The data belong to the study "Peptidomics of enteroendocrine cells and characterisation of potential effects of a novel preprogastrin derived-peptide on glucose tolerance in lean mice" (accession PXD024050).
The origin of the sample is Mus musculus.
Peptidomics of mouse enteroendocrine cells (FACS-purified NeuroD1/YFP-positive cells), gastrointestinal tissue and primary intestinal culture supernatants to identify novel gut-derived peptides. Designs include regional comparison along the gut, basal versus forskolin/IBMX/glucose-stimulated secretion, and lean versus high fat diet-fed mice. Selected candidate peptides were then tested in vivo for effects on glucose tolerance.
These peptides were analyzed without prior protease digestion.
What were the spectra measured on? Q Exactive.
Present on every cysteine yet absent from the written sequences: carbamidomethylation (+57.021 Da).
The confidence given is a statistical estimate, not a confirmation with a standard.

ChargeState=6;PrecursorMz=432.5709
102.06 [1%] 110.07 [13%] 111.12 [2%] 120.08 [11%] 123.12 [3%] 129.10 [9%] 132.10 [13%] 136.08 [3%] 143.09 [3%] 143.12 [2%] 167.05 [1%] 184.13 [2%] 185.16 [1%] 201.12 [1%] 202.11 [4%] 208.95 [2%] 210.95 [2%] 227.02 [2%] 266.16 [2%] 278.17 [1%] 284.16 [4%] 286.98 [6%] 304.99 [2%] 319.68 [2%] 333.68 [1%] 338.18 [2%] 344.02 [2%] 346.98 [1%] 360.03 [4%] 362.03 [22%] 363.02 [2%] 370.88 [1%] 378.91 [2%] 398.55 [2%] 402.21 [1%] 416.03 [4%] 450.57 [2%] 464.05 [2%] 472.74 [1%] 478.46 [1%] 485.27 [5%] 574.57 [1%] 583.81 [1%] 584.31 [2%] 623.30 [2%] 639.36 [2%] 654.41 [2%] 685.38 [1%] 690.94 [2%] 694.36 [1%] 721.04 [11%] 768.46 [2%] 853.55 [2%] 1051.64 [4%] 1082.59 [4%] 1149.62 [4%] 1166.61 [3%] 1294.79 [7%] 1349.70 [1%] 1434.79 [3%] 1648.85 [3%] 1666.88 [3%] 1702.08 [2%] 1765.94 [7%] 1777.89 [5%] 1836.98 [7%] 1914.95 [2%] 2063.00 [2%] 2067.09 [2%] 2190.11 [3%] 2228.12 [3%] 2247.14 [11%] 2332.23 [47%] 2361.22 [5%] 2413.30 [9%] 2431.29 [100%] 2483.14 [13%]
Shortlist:
#1 HKSEIAHRFKDLGEEHFKGLVL: 0.90
Molecular formula: C118H184N34O32
Calculated mass: 2589.3816 Da
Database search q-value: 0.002
Protein match: Albumin (ALB, P02769)
Position in protein: 27-48
Species: Bos taurus
Order taken from the database: H1-K2, S3-A6, R8-D11, L12-E14, F17-K18, L20-V21
Fragment annotation: immonium H at 110.07 | y1 at 132.10 | b19 at 2247.14 | immonium F at 120.08 | b15 at 1777.89 | b14 at 1648.85 | b18 at 2190.11 | b16 at 1914.95 | b2 at 266.16 | b11+++ at 450.57 | b6++ at 333.68 | b11 at 1349.70 | b7++ at 402.21 | immonium E at 102.06